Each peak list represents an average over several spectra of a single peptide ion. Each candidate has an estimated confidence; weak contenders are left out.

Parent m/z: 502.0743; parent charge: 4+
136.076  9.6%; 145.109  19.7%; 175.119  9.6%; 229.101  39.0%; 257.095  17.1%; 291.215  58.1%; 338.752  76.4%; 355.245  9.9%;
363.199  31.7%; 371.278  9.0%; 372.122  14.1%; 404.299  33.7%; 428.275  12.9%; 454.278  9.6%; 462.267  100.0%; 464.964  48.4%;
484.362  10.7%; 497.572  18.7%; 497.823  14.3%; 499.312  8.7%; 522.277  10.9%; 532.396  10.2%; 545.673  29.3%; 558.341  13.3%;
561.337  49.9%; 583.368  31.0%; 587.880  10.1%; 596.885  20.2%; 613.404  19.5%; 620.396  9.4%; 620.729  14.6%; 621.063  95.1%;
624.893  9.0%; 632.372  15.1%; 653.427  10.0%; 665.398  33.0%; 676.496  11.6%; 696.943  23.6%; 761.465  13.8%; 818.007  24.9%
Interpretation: (+144.10)-LILESLEK(+144.10)DK(+144.10)LK(+144.10) - 99%
Formula: C81[13C]12H165N19[15N]4O24 | Theoretical neutral mass: 2004.2682 Da | Matched intensity: 52% | Backbone bonds with an ion: 10 of 11 | Protein: Cytoadherence-linked asexual protein 3.1 (CLAG3.1, O77310) | Residues: 78-89 | Protein's organism: Plasmodium falciparum | Stretches of unproven order: K8-D9
Identified fragments:
136.076  9.6% <?>; 145.109  19.7% <whole tag>; 175.119  9.6% <?>; 229.101  39.0% <?>; 257.095  17.1% <?>; 291.215  58.1% <y1>; 338.752  76.4% <y3^2+>; 355.245  9.9% <y5^3+>;
363.199  31.7% <?>; 371.278  9.0% <b2>; 372.122  14.1% <?>; 404.299  33.7% <y2>; 428.275  12.9% <?>; 454.278  9.6% <?>; 462.267  100.0% <?>; 464.964  48.4% <y8^3+>;
484.362  10.7% <b3>; 497.572  18.7% <parent-18^4+>; 497.823  14.3% <parent-17^4+>; 499.312  8.7% <?>; 522.277  10.9% <?>; 532.396  10.2% <?>; 545.673  29.3% <y10^3+>; 558.341  13.3% <?>;
561.337  49.9% <?>; 583.368  31.0% <y11^3+>; 587.880  10.1% <y6-18^2+>; 596.885  20.2% <y6^2+>; 613.404  19.5% <b4>; 620.396  9.4% <?>; 620.729  14.6% <?>; 621.063  95.1% <?>;
624.893  9.0% <?>; 632.372  15.1% <?>; 653.427  10.0% <y7^2+>; 665.398  33.0% <b9^2+>; 676.496  11.6% <y3>; 696.943  23.6% <y8^2+>; 761.465  13.8% <y9^2+>; 818.007  24.9% <y10^2+>

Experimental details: The sample was obtained from Plasmodium falciparum. Fragmentation | HCD.